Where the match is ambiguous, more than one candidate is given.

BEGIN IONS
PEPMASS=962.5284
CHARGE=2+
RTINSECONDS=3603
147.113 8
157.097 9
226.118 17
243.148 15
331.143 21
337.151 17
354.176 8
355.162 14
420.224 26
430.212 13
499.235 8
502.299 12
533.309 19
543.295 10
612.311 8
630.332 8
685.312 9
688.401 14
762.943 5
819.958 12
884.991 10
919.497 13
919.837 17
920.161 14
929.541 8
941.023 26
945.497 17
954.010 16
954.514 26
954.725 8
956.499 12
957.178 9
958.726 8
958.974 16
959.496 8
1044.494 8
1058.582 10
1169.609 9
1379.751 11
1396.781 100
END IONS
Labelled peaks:
* 147.113 = y1
* 502.299 = y4
* 688.401 = y6
* 929.541 = y8
* 1058.582 = y9
* 1396.781 = y12
* 762.943 = y13++
* 819.958 = y14++
* 157.097 = b1
* 1169.609 = y10-NH3
* 1379.751 = y12-NH3
* 954.010 = prec-NH3++
* 954.514 = prec-NH3++ 13C
Proposed sequence: (carb)-IENKPLQEQLSVNQIK
P(correct): 0.99
Mods: carbamylation on the N-terminus
Molecular formula: C83H142N24O28
Monoisotopic mass: 1923.0425 Da
Protein: Zinc finger E-box-binding homeobox 1 (ZEB1, P37275)
Species: Homo sapiens
Measured neutral mass: 1923.042 Da

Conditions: In terms of species, the sample is from Homo sapiens. Conditions of this sample: strain: U2OS; treatment: hydroxyurea; time: 24 h; extract: His10-SUMO-2 conjugate purification (denaturing). The peptides result from digestion with trypsin. Fragmentation mode: HCD.